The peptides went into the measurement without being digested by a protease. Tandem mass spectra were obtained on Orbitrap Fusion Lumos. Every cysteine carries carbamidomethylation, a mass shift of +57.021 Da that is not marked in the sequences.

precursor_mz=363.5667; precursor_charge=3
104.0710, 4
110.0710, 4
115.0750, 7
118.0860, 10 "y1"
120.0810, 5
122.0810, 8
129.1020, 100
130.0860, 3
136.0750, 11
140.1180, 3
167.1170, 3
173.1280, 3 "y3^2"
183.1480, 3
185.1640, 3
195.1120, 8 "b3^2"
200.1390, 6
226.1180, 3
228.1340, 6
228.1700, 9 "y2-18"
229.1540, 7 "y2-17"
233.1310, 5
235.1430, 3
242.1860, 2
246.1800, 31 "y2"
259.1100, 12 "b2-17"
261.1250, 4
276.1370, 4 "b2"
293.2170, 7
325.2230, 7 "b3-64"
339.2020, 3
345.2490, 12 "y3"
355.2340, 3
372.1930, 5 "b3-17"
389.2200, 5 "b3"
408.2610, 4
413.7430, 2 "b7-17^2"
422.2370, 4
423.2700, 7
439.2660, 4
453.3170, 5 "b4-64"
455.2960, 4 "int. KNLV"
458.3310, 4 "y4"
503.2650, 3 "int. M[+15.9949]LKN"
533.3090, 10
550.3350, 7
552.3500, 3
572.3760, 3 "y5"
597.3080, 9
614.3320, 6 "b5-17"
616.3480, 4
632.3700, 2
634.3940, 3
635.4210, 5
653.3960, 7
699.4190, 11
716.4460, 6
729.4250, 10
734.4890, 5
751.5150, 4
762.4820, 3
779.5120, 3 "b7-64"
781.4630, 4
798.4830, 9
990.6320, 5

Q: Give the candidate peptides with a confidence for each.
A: KM[+15.9949]LKNLVKV
Reliability: 0.99

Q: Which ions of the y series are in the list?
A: y1, y2, y3, y4 and y5.

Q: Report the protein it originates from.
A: Tumor necrosis factor alpha-induced protein 8-like protein 1 (TNFAIP8L1, Q8WVP5, Homo sapiens), residues 58 to 66.

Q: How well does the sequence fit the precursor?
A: The calculated m/z equals 363.5669; accordingly, the error equals -0.4 ppm.

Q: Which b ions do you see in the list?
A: b2 and b3.